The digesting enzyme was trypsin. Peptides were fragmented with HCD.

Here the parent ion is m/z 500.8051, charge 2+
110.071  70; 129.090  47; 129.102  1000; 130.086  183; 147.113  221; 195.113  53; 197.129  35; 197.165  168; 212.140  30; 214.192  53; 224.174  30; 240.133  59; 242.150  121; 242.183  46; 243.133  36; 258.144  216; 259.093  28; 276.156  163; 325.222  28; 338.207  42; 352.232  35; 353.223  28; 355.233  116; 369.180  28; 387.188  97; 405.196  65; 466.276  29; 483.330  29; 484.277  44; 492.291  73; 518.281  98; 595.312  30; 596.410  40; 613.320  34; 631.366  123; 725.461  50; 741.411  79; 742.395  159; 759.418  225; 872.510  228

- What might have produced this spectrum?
  KIQLLEEK
Estimated confidence: firm

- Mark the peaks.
  129.102 → y1-H2O
130.086 → y1-NH3
147.113 → y1
214.192 → a2
224.174 → b2-H2O
242.150 → int(IQ)
242.183 → b2
243.133 → int(LE)
258.144 → y2-H2O
259.093 → int(EE)
276.156 → y2
352.232 → b3-H2O
353.223 → b3-NH3
355.233 → int(IQL)
387.188 → y3-H2O
405.196 → y3
483.330 → b4
484.277 → int(QLLE)
492.291 → precursor-NH3^2
518.281 → y4
596.410 → b5
631.366 → y5
725.461 → b6
741.411 → y6-H2O
742.395 → y6-NH3
759.418 → y6
872.510 → y7

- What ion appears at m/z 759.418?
  The peak at m/z 759.418 comes from y6, that is, the last 6 residues (QLLEEK), charge 1+.

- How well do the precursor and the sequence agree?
  Expected m/z 500.8055; deviation -0.8 ppm.

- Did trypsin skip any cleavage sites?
  1; cleavage was missed after K1.

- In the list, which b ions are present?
  b2, b4, b5 and b6.